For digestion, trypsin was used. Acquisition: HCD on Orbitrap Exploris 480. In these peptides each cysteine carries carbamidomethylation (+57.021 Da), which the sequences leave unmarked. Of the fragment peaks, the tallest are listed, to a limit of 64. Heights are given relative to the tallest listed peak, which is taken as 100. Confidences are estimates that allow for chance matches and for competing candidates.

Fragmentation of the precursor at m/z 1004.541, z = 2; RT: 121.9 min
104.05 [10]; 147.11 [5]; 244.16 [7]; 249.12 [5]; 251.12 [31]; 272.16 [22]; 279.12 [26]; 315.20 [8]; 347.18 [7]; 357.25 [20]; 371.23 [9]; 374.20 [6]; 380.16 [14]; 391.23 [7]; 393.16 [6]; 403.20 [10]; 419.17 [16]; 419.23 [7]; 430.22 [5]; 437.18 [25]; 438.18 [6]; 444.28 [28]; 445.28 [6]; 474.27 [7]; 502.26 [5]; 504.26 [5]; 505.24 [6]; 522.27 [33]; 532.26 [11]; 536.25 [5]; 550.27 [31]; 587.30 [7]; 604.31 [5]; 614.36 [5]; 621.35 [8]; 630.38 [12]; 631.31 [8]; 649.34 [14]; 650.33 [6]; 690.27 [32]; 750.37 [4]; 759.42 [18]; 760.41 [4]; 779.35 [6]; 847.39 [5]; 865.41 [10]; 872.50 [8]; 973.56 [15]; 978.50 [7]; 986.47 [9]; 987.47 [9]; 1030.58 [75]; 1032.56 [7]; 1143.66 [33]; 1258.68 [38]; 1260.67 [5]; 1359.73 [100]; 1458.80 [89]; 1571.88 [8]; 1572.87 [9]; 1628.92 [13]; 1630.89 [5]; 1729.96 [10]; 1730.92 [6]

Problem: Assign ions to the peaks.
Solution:
| m/z | ion |
|---|---|
| 147.11 | y1 +K |
| 357.25 | y3 +PL |
| 444.28 | y4 +S |
| 630.38 | y6 +SV |
| 759.42 | y7 +E |
| 872.50 | y8 +I |
| 973.56 | y9 +T |
| 1030.58 | y10 +G |
| 1143.66 | y11 +I |
| 1258.68 | y12 +D |
| 1359.73 | y13 +T |
| 1458.80 | y14 +V |
| 1571.88 | y15 +I |
| 1628.92 | y16 +G |
| 1729.96 | y17 +T |
| 279.12 | b2 +MF |
| 380.16 | b3 +T |
| 437.18 | b4 +G |
| 550.27 | b5 +I |
| 649.34 | b6 +V |
| 865.41 | b8 +TD |
| 978.50 | b9 +I |
| 419.17 | b4-H2O |
| 532.26 | b5-H2O |
| 251.12 | a2 |
| 522.27 | a5 |
| 621.35 | a6 |
| 249.12 | int. FT |
| 272.16 | int. TGI |
| 371.23 | int. TGIV |
| 419.23 | int. FTGI |
| 104.05 | M immonium |
| 1572.87 | y15 isotope |

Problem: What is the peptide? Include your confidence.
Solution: MFTGIVTDIGTIESVSPLK
Confidence: 0.99